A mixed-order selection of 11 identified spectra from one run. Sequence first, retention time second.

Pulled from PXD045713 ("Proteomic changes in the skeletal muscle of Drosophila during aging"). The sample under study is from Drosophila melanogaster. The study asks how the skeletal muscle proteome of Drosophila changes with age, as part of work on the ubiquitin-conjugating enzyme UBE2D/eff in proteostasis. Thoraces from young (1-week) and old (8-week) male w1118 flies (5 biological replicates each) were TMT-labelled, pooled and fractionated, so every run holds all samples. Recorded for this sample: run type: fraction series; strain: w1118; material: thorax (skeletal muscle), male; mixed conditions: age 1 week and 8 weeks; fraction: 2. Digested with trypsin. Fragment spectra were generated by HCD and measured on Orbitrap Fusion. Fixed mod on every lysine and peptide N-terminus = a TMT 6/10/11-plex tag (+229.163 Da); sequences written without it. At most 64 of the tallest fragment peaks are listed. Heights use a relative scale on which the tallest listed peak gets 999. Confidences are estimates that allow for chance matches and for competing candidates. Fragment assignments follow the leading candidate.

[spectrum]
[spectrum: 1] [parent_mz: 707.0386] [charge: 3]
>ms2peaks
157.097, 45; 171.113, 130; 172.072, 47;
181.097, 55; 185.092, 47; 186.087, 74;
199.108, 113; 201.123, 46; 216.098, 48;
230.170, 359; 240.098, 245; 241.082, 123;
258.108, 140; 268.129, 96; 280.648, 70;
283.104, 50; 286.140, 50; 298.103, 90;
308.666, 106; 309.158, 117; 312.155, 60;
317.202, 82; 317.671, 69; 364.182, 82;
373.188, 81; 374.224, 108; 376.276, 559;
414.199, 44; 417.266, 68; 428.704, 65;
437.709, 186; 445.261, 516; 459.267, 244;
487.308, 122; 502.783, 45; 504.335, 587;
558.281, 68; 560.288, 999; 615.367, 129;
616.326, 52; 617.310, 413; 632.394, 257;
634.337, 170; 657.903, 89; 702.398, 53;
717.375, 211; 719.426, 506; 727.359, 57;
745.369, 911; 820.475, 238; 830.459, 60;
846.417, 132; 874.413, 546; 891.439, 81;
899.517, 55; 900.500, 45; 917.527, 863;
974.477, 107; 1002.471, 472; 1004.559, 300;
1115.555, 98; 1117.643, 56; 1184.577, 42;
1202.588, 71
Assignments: y1 376.276; y2 504.335; y3 632.394; y4 719.426; y5 820.475; y6 917.527; y6^2+ 459.267; y7 1004.559; y7^2+ 502.783; y8 1117.643; b1 317.202; b2 374.224; b3 445.261; b4 560.288; b5 617.310; b6 745.369; b7 874.413; b8 1002.471; b9 1115.555; b10 1202.588; y2-NH3 487.308; y3-NH3 615.367; y4-NH3 702.398; y6-H2O 899.517; y6-NH3 900.500; b6-H2O 727.359; b10-H2O 1184.577; a3 417.266; a6 717.375; a7 846.417; a8 974.477; int SP-CO 157.097; int PT-CO 171.113; int PT-H2O 181.097; int SP 185.092; int GQ 186.087; int PT 199.108; int LS 201.123; int SQ 216.098; int QE-H2O 240.098; int QE 258.108; int SPT-H2O 268.129; int SPT 286.140; int PTSQ 414.199; intact tag 230.170
What it could be: {"SGADGQEQLSPTSQQK": 0.99}
Elution time: 31.9 minutes

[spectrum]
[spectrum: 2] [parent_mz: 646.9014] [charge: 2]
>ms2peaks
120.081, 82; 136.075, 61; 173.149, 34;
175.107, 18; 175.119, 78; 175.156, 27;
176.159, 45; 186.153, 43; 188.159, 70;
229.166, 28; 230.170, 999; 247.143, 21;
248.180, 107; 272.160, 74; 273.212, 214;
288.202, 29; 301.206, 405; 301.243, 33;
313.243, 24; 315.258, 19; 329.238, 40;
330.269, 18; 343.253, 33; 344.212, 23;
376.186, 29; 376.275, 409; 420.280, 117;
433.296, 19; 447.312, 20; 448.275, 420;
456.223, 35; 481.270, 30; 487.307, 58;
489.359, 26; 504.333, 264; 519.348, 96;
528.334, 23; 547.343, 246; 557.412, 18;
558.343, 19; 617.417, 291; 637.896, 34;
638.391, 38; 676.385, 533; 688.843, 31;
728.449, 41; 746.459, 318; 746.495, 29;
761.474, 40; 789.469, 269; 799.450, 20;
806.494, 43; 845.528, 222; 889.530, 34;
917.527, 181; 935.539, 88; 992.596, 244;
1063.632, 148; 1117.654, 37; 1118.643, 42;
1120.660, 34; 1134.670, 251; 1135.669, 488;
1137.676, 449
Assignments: y1 376.275; y2 504.333; y3 617.417; y4 746.459; y5 845.528; y6 992.596; b1 301.206; b2 448.275; b3 547.343; b4 676.385; b5 789.469; b6 917.527; y2-NH3 487.307; y4-H2O 728.449; a1 273.212; a2 420.280; a3 519.348; a5 761.474; a6 889.530; precursor-H2O^2+ 637.896; precursor-NH3^2+ 638.391; int FV 247.143; int FVE 376.186; immonium F 120.081; intact tag 230.170
What it could be: {"AFVELQK": 0.99}
Elution time: 70.4 minutes

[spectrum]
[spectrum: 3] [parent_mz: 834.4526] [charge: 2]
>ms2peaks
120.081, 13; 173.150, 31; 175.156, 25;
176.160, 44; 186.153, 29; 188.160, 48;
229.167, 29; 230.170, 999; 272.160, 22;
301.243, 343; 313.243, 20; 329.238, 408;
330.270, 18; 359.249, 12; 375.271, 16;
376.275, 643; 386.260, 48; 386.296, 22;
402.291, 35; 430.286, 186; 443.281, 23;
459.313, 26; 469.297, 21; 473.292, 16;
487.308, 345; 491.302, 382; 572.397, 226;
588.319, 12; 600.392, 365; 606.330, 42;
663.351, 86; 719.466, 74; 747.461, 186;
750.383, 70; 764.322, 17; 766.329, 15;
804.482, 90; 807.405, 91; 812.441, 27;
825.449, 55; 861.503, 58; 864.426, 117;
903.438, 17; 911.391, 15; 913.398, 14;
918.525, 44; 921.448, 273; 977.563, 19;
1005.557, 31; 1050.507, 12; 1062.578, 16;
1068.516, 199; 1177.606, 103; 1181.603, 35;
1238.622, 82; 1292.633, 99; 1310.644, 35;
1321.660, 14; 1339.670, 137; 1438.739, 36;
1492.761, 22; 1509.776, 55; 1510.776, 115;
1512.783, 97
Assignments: y1 376.275; y2 491.302; y3 606.330; y4 663.351; y5 750.383; y6 807.405; y7 864.426; y8 921.448; y9 1068.516; y10 1181.603; y11 1238.622; y12 1339.670; b1 329.238; b2 430.286; b3 487.308; b4 600.392; b5 747.461; b6 804.482; b7 861.503; b8 918.525; b9 1005.557; b10 1062.578; b11 1177.606; b12 1292.633; y1-NH3 359.249; y2-H2O 473.292; y3-H2O 588.319; y8-H2O 903.438; y9-H2O 1050.507; y12-H2O 1321.660; b3-H2O 469.297; a1 301.243; a2 402.291; a3 459.313; a4 572.397; a5 719.466; a9 977.563; precursor-H2O^2+ 825.449; int TGL 272.160; immonium F 120.081; intact tag 230.170
What it could be: {"VTGLFGGGSGDDK": 0.99}
Elution time: 71.3 minutes

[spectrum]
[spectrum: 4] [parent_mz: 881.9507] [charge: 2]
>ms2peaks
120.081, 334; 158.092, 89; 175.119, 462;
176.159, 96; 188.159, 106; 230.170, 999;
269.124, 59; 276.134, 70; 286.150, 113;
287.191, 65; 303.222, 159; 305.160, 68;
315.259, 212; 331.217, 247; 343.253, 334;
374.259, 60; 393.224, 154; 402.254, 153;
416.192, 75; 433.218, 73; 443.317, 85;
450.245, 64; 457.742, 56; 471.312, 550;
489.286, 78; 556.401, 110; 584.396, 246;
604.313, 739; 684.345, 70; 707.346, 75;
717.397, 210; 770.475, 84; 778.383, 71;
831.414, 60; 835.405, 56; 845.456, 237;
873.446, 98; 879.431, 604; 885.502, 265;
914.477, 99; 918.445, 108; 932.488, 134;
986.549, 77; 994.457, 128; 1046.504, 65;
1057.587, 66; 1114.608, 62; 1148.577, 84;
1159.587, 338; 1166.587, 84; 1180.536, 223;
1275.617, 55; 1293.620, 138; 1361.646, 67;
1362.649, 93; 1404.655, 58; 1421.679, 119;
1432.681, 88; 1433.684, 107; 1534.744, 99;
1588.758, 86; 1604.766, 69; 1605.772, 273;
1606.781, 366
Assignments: y1 175.119; y3 450.245; y5 684.345; y6 831.414; y7 918.445; y8 1046.504; y9 1159.587; y11 1361.646; y12 1432.681; b1 331.217; b2 402.254; b3 489.286; b4 604.313; b5 717.397; b6 845.456; b7 932.488; b9 1166.587; y1-NH3 158.092; y2-NH3 286.150; y3-NH3 433.218; b7-H2O 914.477; b9-H2O 1148.577; a1 303.222; a2 374.259; int FQ 276.134; immonium F 120.081; intact tag 230.170; y11 isotope 1362.649; y12 isotope 1433.684
What it could be: {"TASDLQSFSFFQR": 0.99}
Likely also present: LQIWDTAGQEAFR/2 at m/z 882.47, with y3 393.224; b2 471.312; b3 584.396; y6 707.346; b4 770.475; y7 778.383; y8 879.431; b5 885.502; b6 986.549; y9 994.457; b7 1057.587; b8 1114.608; y10 1180.536; y11 1293.620; y12 1421.679
Elution time: 94.8 minutes

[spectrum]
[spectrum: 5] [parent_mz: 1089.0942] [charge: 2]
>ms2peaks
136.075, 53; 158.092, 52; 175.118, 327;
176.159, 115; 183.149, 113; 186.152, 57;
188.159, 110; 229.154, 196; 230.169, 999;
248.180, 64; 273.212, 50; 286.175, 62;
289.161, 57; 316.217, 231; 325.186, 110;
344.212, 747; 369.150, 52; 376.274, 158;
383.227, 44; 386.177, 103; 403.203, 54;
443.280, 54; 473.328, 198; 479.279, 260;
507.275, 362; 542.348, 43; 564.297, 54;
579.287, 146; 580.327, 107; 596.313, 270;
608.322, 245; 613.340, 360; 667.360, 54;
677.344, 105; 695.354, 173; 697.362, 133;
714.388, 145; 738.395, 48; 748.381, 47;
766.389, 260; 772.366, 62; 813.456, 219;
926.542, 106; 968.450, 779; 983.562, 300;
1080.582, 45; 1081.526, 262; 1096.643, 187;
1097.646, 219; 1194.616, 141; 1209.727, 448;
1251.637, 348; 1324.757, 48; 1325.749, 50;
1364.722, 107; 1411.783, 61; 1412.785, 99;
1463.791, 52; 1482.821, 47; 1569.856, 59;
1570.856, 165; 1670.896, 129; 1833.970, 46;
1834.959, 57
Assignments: y1 175.118; y2 289.161; y3 403.203; y5 613.340; y6 714.388; y7 813.456; y8 926.542; y9 983.562; y10 1096.643; y11 1209.727; y12 1324.757; y13 1411.783; y14 1482.821; y15 1569.856; y16 1670.896; y17 1833.970; b1 344.212; b2 507.275; b3 608.322; b4 695.354; b5 766.389; b7 968.450; b8 1081.526; b9 1194.616; b10 1251.637; b11 1364.722; b12 1463.791; y1-NH3 158.092; y3-NH3 386.177; y5-NH3 596.313; y6-NH3 697.362; b4-H2O 677.344; b5-H2O 748.381; a1 316.217; a2 479.279; a3 580.327; a4 667.360; a5 738.395; precursor-NH3^2+ 1080.582; int PIN 325.186; immonium Y 136.075; intact tag 230.169; y10 isotope 1097.646; y13 isotope 1412.785; y17 isotope 1834.959
What it could be: {"NYTSASDILGIVTPINNR": 0.99}
Elution time: 107.9 minutes

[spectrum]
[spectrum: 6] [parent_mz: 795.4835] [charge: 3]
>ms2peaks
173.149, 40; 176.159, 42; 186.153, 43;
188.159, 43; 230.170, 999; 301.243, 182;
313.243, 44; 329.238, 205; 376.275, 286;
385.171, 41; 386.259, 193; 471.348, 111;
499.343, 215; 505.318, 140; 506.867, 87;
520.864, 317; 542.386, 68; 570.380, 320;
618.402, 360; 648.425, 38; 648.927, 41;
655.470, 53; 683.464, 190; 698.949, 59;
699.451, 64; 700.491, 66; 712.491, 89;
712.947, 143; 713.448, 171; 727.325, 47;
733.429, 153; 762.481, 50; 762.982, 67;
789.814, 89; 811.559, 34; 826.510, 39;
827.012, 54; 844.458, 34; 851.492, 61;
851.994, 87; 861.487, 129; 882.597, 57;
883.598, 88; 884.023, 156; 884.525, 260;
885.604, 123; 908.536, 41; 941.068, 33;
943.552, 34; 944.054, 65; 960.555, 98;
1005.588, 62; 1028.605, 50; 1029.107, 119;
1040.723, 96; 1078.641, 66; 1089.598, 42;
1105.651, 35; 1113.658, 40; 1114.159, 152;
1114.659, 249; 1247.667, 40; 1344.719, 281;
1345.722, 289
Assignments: y1 376.275; y2 505.318; y3 618.402; y4 733.429; y5 861.487; y6 960.555; y7 1089.598; y9 1247.667; y10 1344.719; y11^2+ 851.492; y13^2+ 943.552; y15^2+ 1028.605; b1 329.238; b2 386.259; b3 499.343; b4 570.380; b5 683.464; b6 1040.723; b6^2+ 520.864; b9^2+ 648.425; b10^2+ 712.947; b11^2+ 762.481; b12^2+ 826.510; b13^2+ 884.023; y5-NH3 844.458; a1 301.243; a3 471.348; a4 542.386; a5 655.470; precursor-NH3^3+ 789.814; int PGTE 385.171; intact tag 230.170; b9^2+ isotope 648.927; b10^2+ isotope 713.448; b11^2+ isotope 762.982; b12^2+ isotope 827.012; y11^2+ isotope 851.994; b13^2+ isotope 884.525; y13^2+ isotope 944.054; y15^2+ isotope 1029.107; y10 isotope 1345.722
What it could be: {"VGLAIKPGTEVQDLEK": 0.99}
Elution time: 85.9 minutes

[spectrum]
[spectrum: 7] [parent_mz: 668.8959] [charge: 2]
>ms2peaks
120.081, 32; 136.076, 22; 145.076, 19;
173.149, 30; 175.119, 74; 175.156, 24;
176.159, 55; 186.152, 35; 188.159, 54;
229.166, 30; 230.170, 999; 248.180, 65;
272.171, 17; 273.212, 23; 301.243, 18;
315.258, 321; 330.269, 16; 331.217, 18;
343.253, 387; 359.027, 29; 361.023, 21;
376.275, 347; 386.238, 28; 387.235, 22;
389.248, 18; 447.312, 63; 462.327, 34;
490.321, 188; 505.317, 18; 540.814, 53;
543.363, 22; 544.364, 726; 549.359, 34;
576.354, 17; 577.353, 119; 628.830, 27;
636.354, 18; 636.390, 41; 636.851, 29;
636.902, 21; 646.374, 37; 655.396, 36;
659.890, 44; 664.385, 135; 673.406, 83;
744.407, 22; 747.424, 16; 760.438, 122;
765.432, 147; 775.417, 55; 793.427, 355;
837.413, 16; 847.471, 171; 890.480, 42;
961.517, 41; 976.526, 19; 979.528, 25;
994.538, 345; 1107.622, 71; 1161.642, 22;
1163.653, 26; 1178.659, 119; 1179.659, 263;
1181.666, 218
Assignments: y1 376.275; y2 447.312; y3 544.364; y4 673.406; y5 760.438; y6 847.471; y7 994.538; b1 343.253; b2 490.321; b3 577.353; b4 664.385; b5 793.427; b6 890.480; b7 961.517; y4-H2O 655.396; y7-H2O 976.526; b4-H2O 646.374; b5-H2O 775.417; a1 315.258; a2 462.327; a3 549.359; a4 636.390; a5 765.432; precursor-H2O^2+ 659.890; immonium F 120.081; intact tag 230.170
What it could be: {"IFSSEPAK": 0.99}
Elution time: 57.8 minutes

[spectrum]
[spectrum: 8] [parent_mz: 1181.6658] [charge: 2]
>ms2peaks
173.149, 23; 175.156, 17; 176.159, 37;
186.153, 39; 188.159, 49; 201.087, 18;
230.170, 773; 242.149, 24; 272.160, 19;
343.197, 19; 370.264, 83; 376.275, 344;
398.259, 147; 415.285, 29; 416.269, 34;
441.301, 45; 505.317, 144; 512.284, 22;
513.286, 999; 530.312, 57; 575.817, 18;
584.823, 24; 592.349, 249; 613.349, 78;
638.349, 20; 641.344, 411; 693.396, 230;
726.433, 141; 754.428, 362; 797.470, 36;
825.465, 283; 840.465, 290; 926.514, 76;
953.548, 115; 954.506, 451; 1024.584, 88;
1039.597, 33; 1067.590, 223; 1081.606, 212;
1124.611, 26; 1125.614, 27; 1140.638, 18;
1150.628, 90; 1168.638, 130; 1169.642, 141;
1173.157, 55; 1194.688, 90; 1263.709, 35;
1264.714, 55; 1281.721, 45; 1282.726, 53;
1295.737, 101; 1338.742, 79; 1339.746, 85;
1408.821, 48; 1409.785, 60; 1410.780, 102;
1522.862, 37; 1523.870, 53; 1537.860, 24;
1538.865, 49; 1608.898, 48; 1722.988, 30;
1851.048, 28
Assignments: y1 376.275; y2 505.317; y3 592.349; y4 693.396; y5 840.465; y6 953.548; y7 1024.584; y8 1081.606; y9 1194.688; y10 1295.737; y11 1408.821; y12 1537.860; y13 1608.898; b2 398.259; b3 513.286; b4 641.344; b5 754.428; b6 825.465; b7 954.506; b8 1067.590; b9 1168.638; b10 1281.721; b11 1338.742; b12 1409.785; b13 1522.862; b9-H2O 1150.628; b10-H2O 1263.709; a2 370.264; a4 613.349; a5 726.433; a6 797.470; a7 926.514; a8 1039.597; a9 1140.638; precursor-NH3^2+ 1173.157; int AE 201.087; int QL 242.149; int TLG 272.160; int TLGA 343.197; intact tag 230.170; b9 isotope 1169.642; b10 isotope 1282.726; b11 isotope 1339.746; b12 isotope 1410.780; b13 isotope 1523.870
What it could be: {"PADQLAELTLGAIFTSEK": 0.99}
Elution time: 143.6 minutes

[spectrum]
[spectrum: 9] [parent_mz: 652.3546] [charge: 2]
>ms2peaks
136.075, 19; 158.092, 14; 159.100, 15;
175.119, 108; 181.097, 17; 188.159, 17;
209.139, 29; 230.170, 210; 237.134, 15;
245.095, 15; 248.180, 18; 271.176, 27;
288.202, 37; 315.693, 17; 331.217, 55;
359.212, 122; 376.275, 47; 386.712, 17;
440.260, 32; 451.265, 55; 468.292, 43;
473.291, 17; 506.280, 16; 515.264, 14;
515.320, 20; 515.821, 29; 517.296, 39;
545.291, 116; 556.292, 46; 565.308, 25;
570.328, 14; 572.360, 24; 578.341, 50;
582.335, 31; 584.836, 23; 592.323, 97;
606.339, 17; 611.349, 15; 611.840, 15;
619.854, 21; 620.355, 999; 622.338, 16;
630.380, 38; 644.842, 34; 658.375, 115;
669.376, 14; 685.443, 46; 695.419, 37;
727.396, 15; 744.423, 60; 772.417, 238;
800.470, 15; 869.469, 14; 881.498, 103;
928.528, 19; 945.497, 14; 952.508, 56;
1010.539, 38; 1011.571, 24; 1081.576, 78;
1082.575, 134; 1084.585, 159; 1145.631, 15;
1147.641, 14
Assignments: y1 175.119; y2 288.202; y7 945.497; b1 359.212; b2 545.291; b3 658.375; b4 772.417; b5 869.469; y1-NH3 158.092; y2-NH3 271.176; y4-CH4SO 468.292; y4-NH3 515.264; y5-CH4SO 582.335; y6-CH4SO 695.419; y7-CH4SO 881.498; b6-CH4SO 952.508; a1 331.217; a2 517.296; a3 630.380; a4 744.423; precursor-CH4SO^2+ 620.355; intact tag 230.170
What it could be: {"EWINPM(+15.99)IR": 0.99}
Elution time: 67.7 minutes

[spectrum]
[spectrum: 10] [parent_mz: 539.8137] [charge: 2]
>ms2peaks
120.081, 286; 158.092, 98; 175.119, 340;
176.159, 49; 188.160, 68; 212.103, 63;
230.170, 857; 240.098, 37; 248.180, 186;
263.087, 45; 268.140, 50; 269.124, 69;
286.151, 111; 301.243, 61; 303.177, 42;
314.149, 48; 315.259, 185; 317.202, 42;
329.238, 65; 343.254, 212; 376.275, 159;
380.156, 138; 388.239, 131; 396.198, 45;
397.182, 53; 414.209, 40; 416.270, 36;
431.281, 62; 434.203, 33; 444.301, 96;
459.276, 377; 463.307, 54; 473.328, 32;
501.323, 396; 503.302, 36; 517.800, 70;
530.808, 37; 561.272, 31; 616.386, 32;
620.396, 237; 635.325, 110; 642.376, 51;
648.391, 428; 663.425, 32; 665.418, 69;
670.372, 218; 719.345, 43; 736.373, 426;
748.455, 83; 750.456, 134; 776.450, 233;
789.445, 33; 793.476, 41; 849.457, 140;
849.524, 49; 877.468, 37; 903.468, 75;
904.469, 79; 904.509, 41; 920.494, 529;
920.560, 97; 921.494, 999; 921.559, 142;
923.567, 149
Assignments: y1 175.119; y2 303.177; y5 635.325; y6 736.373; b1 343.254; b2 444.301; b3 501.323; b4 648.391; b5 776.450; b6 904.509; y1-NH3 158.092; y2-NH3 286.151; y3-NH3 414.209; y4-NH3 561.272; y6-NH3 719.345; a1 315.259; a3 473.328; a4 620.396; a5 748.455; precursor-H2O^2+ 530.808; int TGFQ 434.203; immonium F 120.081; intact tag 230.170
What it could be: {"ITGFQQR": 0.98}
Elution time: 39.5 minutes

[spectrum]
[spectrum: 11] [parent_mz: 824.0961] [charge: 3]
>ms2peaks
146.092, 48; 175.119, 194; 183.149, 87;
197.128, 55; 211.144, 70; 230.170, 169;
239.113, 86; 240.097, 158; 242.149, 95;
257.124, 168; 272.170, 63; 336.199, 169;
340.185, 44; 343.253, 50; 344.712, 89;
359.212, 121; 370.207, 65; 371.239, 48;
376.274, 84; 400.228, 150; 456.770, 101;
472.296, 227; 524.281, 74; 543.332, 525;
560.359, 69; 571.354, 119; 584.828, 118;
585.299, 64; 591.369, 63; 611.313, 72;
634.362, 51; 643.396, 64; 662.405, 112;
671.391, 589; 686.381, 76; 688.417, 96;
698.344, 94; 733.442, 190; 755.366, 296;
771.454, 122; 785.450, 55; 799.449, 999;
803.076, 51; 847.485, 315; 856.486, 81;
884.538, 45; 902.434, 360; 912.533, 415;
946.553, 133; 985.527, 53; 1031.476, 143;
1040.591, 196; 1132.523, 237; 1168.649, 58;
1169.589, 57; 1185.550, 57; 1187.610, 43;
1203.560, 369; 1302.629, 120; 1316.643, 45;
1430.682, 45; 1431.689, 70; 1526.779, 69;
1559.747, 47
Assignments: y1 175.119; y4 524.281; y5 611.313; y6 698.344; y7 755.366; y8 902.434; y9 1031.476; y10 1132.523; y11 1203.560; y12 1302.629; y13 1430.682; b1 359.212; b2 472.296; b3 543.332; b4 671.391; b5 799.449; b6 912.533; b7 1040.591; b8 1168.649; y11-H2O 1185.550; a4 643.396; a5 771.454; a6 884.538; int QI 242.149; int QQ 257.124; int QQI 370.207; intact tag 230.170; y13 isotope 1431.689
What it could be: {"ELAQQIQQVATEFGSSSYVR": 0.99}
Elution time: 121.0 minutes